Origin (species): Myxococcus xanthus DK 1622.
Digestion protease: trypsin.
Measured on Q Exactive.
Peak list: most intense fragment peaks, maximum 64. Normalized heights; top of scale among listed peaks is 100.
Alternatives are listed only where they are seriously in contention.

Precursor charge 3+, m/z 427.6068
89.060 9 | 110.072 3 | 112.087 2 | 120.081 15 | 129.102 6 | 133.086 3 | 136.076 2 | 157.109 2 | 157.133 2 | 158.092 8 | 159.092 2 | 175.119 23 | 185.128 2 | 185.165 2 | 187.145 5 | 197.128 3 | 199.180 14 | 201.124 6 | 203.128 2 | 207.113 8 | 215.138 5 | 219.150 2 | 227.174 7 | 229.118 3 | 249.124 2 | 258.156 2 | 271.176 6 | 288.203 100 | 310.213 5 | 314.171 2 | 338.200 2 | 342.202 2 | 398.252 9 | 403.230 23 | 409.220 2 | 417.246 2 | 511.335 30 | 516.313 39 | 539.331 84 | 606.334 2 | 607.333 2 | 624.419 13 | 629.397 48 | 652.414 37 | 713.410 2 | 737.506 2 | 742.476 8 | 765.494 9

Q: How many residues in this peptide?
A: 11 residues.

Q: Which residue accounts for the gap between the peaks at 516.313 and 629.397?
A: That is a gap of 113.084, so it matches leucine or isoleucine (L/I) (residue mass 113.084).

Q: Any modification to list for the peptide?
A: The answer is no.

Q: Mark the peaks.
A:
m/z 112.09: imm. R-NH3
m/z 157.11: y_1-H2O
m/z 157.13: internal AL-CO
m/z 158.09: y_1-NH3
m/z 175.12: y_1
m/z 185.13: internal AL
m/z 199.18: internal LI-CO
m/z 201.12: internal LD-CO
m/z 227.17: internal LI
m/z 229.12: internal LD
m/z 258.16: b_2
m/z 271.18: y_2-NH3
m/z 288.20: y_2
m/z 342.20: internal LLD
m/z 403.23: y_3
m/z 409.22: b_4-NH3
m/z 511.34: a_5
m/z 516.31: y_4
m/z 539.33: b_5
m/z 624.42: a_6
m/z 629.40: y_5
m/z 652.41: b_6
m/z 737.51: a_7
m/z 742.48: y_6
m/z 765.49: b_7

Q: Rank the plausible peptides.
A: RTPALILLDLR (0.99)

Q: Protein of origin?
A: Response regulator (MXAN_7024, Q1CWT6), residues 51 to 61.

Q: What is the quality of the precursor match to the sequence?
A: The computed m/z is 427.6065; the error is therefore +0.8 ppm.